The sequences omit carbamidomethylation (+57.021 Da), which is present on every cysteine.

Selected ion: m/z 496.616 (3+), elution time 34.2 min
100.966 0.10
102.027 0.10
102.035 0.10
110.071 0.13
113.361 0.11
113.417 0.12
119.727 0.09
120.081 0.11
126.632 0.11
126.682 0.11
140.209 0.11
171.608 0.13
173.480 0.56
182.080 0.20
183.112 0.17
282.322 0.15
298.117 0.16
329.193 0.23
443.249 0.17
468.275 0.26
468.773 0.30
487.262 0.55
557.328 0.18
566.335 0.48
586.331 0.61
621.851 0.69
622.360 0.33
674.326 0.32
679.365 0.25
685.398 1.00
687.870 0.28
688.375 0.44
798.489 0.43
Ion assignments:
* 329.19 = y3
* 487.26 = y5
* 586.33 = y6
* 685.40 = y7
* 798.49 = y8
* 468.28 = y9^2
* 566.34 = y11^2
* 557.33 = y11-H2O^2
* 621.85 = y12-H2O^2
* 679.37 = y13-NH3^2
* 443.25 = b8-NH3^2
* 110.07 = immonium H
* 468.77 = y9^2 M+1
Putative IDs:
  LNEPVHIVVGTPGR	99%
Modifications: none
Formula: C66H110N20O19
Explained intensity: 58%
From protein: RNA helicase (ste13, B6K3H3)
Residues: 160-173
Measured neutral mass: 1486.826 Da
Stretches of unproven order: L1-E3, P4-V5, G10-T11, P12-R14

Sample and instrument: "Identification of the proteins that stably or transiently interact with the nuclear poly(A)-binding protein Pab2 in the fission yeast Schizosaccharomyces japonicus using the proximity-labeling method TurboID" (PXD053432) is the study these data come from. The sample was prepared from Schizosaccharomyces japonicus. Sample conditions: material: vegetative cells; genotype: parental strain (untagged); treatment: no bait (parental control); extract: streptavidin enrichment of biotinylated proteins. Enzymatic digestion was performed using trypsin. How were the spectra acquired? On Orbitrap Fusion, using HCD.